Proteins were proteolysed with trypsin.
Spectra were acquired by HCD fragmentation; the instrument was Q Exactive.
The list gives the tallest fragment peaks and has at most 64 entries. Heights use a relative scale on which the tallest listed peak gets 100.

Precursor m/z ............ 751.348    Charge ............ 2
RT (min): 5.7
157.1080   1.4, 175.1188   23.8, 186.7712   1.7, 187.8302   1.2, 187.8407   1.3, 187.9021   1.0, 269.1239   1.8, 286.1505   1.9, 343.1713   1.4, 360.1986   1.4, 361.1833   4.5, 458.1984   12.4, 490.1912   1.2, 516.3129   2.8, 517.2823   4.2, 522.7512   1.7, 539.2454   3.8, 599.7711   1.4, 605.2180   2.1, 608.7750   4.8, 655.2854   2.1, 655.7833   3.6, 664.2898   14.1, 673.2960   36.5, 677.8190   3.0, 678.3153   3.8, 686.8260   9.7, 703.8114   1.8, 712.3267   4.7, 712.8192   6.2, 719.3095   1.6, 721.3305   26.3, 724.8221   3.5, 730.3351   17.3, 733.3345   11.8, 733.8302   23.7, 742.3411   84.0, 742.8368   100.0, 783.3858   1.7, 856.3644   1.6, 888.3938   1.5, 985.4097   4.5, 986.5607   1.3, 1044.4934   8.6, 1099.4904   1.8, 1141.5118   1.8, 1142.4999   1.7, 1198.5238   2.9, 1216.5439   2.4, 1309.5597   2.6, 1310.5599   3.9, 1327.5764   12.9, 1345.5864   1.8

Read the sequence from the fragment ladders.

The precursor is at m/z 751.348, its charge is 2+, and its neutral mass is 1500.681 Da.

y-ion ladder, read starting at the C-terminus, from H2O plus a proton (19.018):
y1 175.1188: +156.1010 = R
y 361.1833: +186.0645 = a mass that would fit W, or A + D, or E + G
y 517.2823: +156.0990 = R
y 783.3858: +266.1035 = a mass that would fit E + H
y 1044.4934: +261.1076 = a mass that would fit F + N
y 1216.5439: +172.0505 = a mass that would fit D + G
From the end of the y ladder to the whole peptide (MH+): 285.14 = a mass that would fit E + R, or V + W

b ladder, starting at 1.007 for a proton, read from the N-terminus:
b2 286.1505: +285.1432 = a mass that would fit E + R, or V + W
b3 343.1713: +57.0208 = G
b4 458.1984: +115.0271 = D
b6 719.3095: +261.1111 = a mass that would fit F + N
b7 856.3644: +137.0549 = H
b8 985.4097: +129.0453 = E
b9 1141.5118: +156.1021 = R
b10 1198.5238: +57.0120 = G
b11 1327.5764: +129.0526 = E
Step from the final b ion to the whole peptide (MH+ - H2O): 156.10 = R

Partial sequence: [gap 285.1432]GD[gap 261.1111]HERGER.

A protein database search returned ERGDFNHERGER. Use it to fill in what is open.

ER accounts for the 285.1432 gap (calc. 285.144).
FN accounts for the 261.1111 gap (calc. 261.111).
Total: 1500.682 Da calculated, 1500.681 Da from the precursor.

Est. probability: 0.99
Identified fragments:
157.11  y1-H2O
175.12  y1
269.12  b2-NH3
286.15  b2
343.17  b3
361.18  y3
458.20  b4
517.28  y4
522.75  y8(2+)
599.77  b10(2+)
608.78  y10(2+)
655.29  b11-H2O(2+)
655.78  b11-NH3(2+)
664.29  b11(2+)
677.82  y11-H2O(2+)
678.32  y11-NH3(2+)
686.83  y11(2+)
719.31  b6
742.34  precursor-H2O(2+)
742.84  precursor-NH3(2+)
783.39  y6
856.36  b7
985.41  b8
1044.49  y8
1141.51  b9
1142.50  y9-NH3
1198.52  b10
1216.54  y10
1309.56  b11-H2O
1310.56  b11-NH3
1327.58  b11